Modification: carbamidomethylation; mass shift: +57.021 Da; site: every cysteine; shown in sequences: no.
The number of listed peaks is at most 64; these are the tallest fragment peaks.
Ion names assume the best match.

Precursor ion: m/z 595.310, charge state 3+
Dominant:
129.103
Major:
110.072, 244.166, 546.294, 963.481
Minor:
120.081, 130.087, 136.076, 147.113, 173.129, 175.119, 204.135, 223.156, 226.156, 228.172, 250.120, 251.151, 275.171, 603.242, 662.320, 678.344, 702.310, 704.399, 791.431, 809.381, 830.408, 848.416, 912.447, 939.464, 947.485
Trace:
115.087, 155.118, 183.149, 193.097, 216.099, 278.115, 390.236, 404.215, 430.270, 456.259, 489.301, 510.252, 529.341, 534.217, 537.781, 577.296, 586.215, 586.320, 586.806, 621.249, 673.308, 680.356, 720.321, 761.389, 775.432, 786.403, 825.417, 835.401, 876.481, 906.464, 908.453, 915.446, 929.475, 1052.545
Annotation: y(1) +K = 147.113 | y(4) +AAT = 390.236 | y(5) +V = 489.301 | y(7) +SQ = 704.399 | y(8) +A = 775.432 | y(9) +T = 876.481 | b(8) = 809.381 | b(9) +V = 908.453 | y(1)-H2O = 129.103 | y(1)-NH3 = 130.087 | a(2) = 115.087 | a(3) = 228.172 | H immonium = 110.072
Suggested sequence: AALAHSEEVTASQVAATK (0.90)
Cleavages seen: 7 of 17; Order not fixed by the main ion series: A1-E8, S12-Q13, A15-T17

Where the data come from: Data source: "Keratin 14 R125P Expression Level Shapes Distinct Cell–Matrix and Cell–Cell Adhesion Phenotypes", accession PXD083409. The biological material was derived from Homo sapiens. The sample: material: integrin adhesion complexes from keratinocytes; time: 72 h culture; extract: DTBP-crosslinked integrin adhesion complex isolation, in-gel trypsin digestion. The digestion used trypsin. The instrument used was Q Exactive HF.